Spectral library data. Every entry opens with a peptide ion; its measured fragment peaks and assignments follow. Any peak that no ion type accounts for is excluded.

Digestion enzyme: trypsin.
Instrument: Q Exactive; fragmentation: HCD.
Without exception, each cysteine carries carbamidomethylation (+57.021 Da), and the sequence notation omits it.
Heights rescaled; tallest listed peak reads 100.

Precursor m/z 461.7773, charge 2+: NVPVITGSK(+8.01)
137.117=14 = y1-H2O
155.127=7 = y1
186.124=100 = a2
214.119=12 = b2
299.181=10 = y3
310.214=4 = PVI internal
355.223=22 = y7(2+)
382.219=2 = y4-H2O
400.228=19 = y4
411.259=2 = PVIT internal
513.314=24 = y5
612.381=11 = y6
691.424=2 = y7-H2O
709.435=43 = y7
Est. probability: 0.99

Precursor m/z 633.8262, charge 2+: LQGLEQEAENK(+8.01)
101.072=31 = imm(Q)
102.056=10 = imm(E)
137.117=55 = y1-H2O
155.127=12 = y1
214.155=6 = a2
225.124=44 = b2-NH3
240.098=19 = EQ-H2O internal
242.150=85 = b2
252.143=9 = y2-NH3
258.109=8 = EQ internal
269.170=40 = y2
282.144=18 = b3-NH3
299.172=57 = b3
380.203=9 = y3-H2O
428.213=9 = QGLE internal
469.249=32 = y4
568.278=32 = y10-H2O(2+)
568.770=11 = y10-NH3(2+)
598.289=10 = y5
709.317=10 = y6-NH3
726.346=20 = y6
855.389=25 = y7
968.473=9 = y8
1025.505=100 = y9
1136.516=11 = y10-NH3
Est. probability: 0.99

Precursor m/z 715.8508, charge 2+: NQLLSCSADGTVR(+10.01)
101.072=18 = imm(Q)
185.128=21 = y1
214.156=3 = QL-CO internal
215.115=3 = a2
226.083=35 = b2-NH3
242.151=4 = QL internal
243.109=100 = b2
284.196=3 = y2
339.169=14 = b3-NH3
356.194=46 = b3
442.266=38 = y4
557.294=3 = y5
628.329=3 = y6
875.396=17 = y8
962.424=62 = y9
1075.507=43 = y10
1188.587=25 = y11
Est. probability: 0.99

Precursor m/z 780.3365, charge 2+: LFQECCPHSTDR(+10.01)
101.072=53 = imm(Q)
110.072=8 = imm(H)
120.081=89 = imm(F)
133.043=11 = imm(C(cam))
185.128=58 = y1
233.165=87 = a2
261.161=11 = b2
389.217=13 = b3
401.204=10 = y3
488.233=38 = y4
625.290=10 = y5
641.253=26 = y10-H2O(2+)
641.747=73 = y10-NH3(2+)
650.257=14 = y10(2+)
722.347=100 = y6
723.787=12 = y11(2+)
771.335=12 = p-H2O(2+)
882.377=52 = y7
1042.413=52 = y8
1171.459=58 = y9
1282.475=13 = y10-NH3
1299.490=31 = y10
Est. probability: 0.99

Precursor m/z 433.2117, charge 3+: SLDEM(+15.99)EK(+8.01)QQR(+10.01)
101.072=20 = imm(Q)
102.056=6 = imm(E)
173.129=100 = a2
185.128=41 = y1
201.125=6 = b2
313.187=5 = y2
395.221=9 = y6-CH4SO(2+)
427.222=7 = y6(2+)
441.247=7 = y3
517.257=26 = y8-CH4SO(2+)
549.255=24 = y8(2+)
577.352=15 = y4
706.394=7 = y5
Est. probability: 0.99

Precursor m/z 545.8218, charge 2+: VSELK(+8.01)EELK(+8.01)
102.056=35 = imm(E)
137.117=100 = y1-H2O
155.127=65 = y1
159.113=37 = a2
169.098=22 = b2-H2O
187.108=35 = b2
189.087=8 = SE-CO internal
217.082=25 = SE internal
250.201=11 = y2-H2O
268.212=46 = y2
298.141=30 = b3-H2O
388.249=6 = y6(2+)
397.255=6 = y3
443.766=8 = y7-H2O(2+)
496.289=73 = y8(2+)
508.285=22 = y4-H2O
526.298=19 = y4
662.403=26 = y5
775.487=33 = y6
823.428=8 = b7
904.524=24 = y7
991.564=41 = y8
Est. probability: 0.99